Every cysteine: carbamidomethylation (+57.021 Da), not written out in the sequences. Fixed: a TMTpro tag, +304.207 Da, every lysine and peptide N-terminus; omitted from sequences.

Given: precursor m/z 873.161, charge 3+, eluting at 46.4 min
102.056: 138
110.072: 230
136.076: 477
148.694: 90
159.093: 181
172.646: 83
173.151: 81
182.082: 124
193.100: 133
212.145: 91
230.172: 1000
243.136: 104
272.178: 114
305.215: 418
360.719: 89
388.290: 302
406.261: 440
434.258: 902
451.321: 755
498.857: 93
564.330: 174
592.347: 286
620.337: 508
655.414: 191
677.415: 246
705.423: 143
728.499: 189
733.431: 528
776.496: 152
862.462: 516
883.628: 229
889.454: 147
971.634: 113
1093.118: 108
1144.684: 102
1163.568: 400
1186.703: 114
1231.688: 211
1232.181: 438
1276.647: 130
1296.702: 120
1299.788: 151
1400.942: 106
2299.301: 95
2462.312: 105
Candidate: EWLEGEDLSEELKK (firm, 99%)
Calculated mass: 2616.4468 Da
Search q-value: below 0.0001
Taxon: Mus musculus
Precursor neutral mass: 2616.461 Da
Residues the ladder does not order: G5-D7, S9-E11
Annotated peaks:
102.056,imm(E)
159.093,imm(W)
243.136,int LE
305.215,cleaved tag
406.261,a1
434.258,b1
451.321,y1
498.857,y3++
592.347,a2
620.337,b2
705.423,a3
733.431,b3
862.462,b4
883.628,y2
1163.568,b7
1276.647,b8

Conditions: Source organism: Mus musculus. Sample details: material: medial prefrontal cortex. Protein cleavage by trypsin. Mass spectrometer used: Orbitrap Fusion Lumos.